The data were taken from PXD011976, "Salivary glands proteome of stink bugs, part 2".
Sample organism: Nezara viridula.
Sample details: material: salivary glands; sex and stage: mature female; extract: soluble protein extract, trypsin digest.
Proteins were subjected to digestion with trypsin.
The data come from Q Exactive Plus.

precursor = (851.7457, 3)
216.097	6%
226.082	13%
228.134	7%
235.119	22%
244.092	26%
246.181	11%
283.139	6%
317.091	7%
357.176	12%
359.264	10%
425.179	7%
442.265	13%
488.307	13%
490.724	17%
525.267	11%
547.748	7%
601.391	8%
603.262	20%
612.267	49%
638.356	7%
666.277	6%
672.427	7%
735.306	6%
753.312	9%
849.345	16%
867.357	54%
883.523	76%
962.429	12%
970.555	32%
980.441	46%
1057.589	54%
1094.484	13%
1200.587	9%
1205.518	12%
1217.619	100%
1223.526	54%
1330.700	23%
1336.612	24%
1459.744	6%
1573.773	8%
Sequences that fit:
* HPSATDGSNINEIC[+57.0215]SSPNALEIVK, 99%
Formula: C106H173N31O40S
Share of listed intensity explained: 98%
Cleavages seen: 16 of 23
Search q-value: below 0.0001
Protein: SUEL-type lectin domain-containing protein (NEZAVI_LOCUS4998, A0A9P0E5X3)
Organism: Nezara viridula
Observed mass: 2552.215 Da
Fragment matches:
y2	246.18
y3	359.26
y4	488.31
y5	601.39
y6	672.43
y8	883.52
y8 2+	442.27
y9	970.56
y10	1057.59
y11	1217.62
y12	1330.70
y13	1459.74
y14	1573.77
b2	235.12
b7	666.28
b8	753.31
b9	867.36
b10	980.44
b10 2+	490.72
b11	1094.48
b11 2+	547.75
b12	1223.53
b12 2+	612.27
b13	1336.61
y11-NH3	1200.59
b8-H2O	735.31
b9-H2O	849.35
b9-H2O 2+	425.18
b10-H2O	962.43
b12-H2O	1205.52
b12-H2O 2+	603.26
internal NE-CO	216.10
internal NE-H2O	226.08
internal NI	228.13
internal NE	244.09
internal PNA	283.14
internal INE	357.18
internal PNALE	525.27